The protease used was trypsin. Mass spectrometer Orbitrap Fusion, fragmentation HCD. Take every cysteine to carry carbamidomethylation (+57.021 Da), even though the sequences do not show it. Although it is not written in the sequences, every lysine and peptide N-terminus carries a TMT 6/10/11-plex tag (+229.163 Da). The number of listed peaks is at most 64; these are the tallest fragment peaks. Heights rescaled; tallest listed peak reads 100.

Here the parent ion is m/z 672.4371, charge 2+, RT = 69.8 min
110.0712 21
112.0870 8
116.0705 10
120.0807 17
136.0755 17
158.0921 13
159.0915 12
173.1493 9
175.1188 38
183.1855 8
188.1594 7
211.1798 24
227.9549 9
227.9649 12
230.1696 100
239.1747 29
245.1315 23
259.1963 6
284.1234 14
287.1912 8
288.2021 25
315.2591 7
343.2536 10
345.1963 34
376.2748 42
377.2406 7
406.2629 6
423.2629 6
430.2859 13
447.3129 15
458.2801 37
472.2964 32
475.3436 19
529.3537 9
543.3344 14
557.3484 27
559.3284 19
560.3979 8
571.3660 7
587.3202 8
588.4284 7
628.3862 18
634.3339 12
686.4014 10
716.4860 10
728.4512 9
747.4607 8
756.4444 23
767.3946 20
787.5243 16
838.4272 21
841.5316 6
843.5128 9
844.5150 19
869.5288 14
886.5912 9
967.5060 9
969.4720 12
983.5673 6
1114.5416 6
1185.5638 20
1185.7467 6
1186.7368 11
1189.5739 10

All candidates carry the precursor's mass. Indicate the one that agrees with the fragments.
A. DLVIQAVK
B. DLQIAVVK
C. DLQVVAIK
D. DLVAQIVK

D; DLVAQIVK.

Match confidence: 99%
Assignments:
intact tag 230.1696
y1 376.2748
b2 458.2801
b1 345.1963
b3 557.3484
b5 756.4444
y2 475.3436
b4 628.3862
y5 787.5243
b6 869.5288
a2 430.2859
y4 716.4860
a5 728.4512
y6 886.5912
a3 529.3537
y3 588.4284
a6 841.5316